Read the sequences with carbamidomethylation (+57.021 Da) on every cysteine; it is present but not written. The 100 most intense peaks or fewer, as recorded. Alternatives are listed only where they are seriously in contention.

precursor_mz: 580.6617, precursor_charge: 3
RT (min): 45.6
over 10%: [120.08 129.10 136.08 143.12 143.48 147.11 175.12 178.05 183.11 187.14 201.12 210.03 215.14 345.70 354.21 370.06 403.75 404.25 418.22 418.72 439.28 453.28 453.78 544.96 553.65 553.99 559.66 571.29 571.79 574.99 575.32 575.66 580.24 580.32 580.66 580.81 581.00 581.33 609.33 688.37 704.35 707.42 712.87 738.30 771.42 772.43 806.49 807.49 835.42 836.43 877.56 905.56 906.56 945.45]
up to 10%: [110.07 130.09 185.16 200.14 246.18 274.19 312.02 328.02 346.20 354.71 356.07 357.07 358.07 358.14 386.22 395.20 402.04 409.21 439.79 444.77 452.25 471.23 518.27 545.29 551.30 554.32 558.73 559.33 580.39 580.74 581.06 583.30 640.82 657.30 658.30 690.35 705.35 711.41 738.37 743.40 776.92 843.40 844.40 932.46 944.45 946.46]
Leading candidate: [Delta:H(2)C(2)]-KIRPADVVPETIM[Oxidation]TK, low
Observed mass: 1738.963 Da
Fragment assignments: 129.10 = y1-18, 130.09 = y1-17, 147.11 = y1, 187.14 = TI-28 internal, 215.14 = TI internal, 345.70 = b6-17^2, 346.20 = b6-17^2 13C, 354.21 = b6^2, 354.71 = b6^2 13C, 386.22 = y7-64^2, 403.75 = b7^2, 404.25 = b7^2 13C, 409.21 = y7-18^2, 418.22 = y7^2, 418.72 = y7^2 13C, 444.77 = b8-17^2, 453.28 = b8^2, 453.78 = b8^2 13C, 559.33 = parent-64^3, 559.66 = parent-64^3 13C, 574.99 = parent-17^3, 575.32 = parent-17^3 13C, 575.66 = parent-17^3 13C2, 580.66 = parent^3, 581.00 = parent^3 13C, 581.33 = parent^3 13C2, 609.33 = y5, 707.42 = b6, 738.37 = y6, 771.42 = y7-64, 772.43 = y7-64 13C, 806.49 = b7, 807.49 = b7 13C, 835.42 = y7, 836.43 = y7 13C, 877.56 = a8, 905.56 = b8, 906.56 = b8 13C

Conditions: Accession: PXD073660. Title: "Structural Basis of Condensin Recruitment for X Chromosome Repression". The sample under study is from Caenorhabditis elegans. Recorded for this sample: treatment: BS3 cross-linking; dose: 0.5 mM BS3; extract: in-gel trypsin digest of cross-linked bands. enzyme=trypsin. Mass spectrometer used: Orbitrap Ascend.